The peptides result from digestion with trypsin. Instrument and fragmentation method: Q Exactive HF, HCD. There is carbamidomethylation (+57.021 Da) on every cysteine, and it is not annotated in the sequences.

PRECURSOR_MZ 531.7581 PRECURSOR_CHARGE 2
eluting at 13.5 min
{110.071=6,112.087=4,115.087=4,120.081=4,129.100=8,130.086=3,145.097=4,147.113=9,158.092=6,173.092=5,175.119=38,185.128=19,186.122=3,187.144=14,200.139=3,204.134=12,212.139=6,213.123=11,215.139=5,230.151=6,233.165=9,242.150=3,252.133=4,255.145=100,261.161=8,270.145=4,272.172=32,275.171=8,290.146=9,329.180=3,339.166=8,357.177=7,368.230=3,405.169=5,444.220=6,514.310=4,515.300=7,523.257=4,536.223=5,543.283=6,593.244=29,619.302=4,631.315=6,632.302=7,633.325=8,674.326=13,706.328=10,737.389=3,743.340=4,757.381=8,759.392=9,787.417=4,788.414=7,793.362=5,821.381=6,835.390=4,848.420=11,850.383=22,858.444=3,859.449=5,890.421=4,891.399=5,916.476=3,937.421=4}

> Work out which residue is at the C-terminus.
Arginine, R.

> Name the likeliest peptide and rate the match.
{"[+26.0157]-VSGSLGGGSCR": "fairly high, 85%"}

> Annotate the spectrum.
R-NH3 immonium at 112.087; y1-NH3 at 158.092; y1 at 175.119; a2 at 185.128; b2 at 213.123; a3 at 242.150; b3-H2O at 252.133; b3 at 270.145; a4 at 329.180; b4-H2O at 339.166; b4 at 357.177; y5 at 536.223; y6 at 593.244; y7 at 706.328; y8 at 793.362; y9 at 850.383; y10 at 937.421

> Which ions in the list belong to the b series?
b2, b3 and b4.

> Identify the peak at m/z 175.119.
The peak at m/z 175.119 belongs to y1, i.e. the last residue (R), charge 1+.